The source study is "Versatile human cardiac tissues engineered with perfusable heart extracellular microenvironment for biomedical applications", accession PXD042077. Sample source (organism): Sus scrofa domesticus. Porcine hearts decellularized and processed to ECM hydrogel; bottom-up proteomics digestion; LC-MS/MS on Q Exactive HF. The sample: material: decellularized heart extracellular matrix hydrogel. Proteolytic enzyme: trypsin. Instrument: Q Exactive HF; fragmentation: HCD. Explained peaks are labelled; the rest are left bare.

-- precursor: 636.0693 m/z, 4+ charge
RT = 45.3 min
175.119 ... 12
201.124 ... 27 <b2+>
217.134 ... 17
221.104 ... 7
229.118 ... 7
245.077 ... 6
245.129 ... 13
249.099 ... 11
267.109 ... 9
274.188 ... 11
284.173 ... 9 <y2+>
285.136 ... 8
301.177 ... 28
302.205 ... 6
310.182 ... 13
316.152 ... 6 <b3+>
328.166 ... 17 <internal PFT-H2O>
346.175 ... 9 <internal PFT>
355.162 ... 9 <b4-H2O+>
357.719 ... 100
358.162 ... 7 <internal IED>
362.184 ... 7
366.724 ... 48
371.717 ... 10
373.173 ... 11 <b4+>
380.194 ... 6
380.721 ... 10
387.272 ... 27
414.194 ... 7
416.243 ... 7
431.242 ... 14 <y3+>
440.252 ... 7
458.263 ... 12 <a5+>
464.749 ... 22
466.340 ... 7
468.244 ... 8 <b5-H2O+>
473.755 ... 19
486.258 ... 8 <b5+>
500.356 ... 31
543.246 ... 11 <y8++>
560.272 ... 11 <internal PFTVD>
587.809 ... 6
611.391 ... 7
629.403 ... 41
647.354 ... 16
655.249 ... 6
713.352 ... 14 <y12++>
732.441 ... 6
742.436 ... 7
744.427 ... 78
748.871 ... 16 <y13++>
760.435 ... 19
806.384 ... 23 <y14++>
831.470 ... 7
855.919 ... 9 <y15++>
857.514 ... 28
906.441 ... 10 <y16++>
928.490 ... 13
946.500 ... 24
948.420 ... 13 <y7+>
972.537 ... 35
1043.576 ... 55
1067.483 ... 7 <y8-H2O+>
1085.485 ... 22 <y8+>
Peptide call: SLDGIPFTVDAGGLIHC[Carbamidomethyl]IEDFHK
Confidence: 99%
PTMs: carbamidomethylation on C17
Chemical formula: C114H173N29O35S
Calculated mass: 2540.2370 Da
Precursor error: +4.4 ppm
Matched intensity: 25%
Bonds covered: 13 of 22
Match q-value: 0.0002
Observed mass: 2540.248 Da
Residues the ladder does not order: S1-L2, P6-F7, G12-I15, C17-D20, H22-K23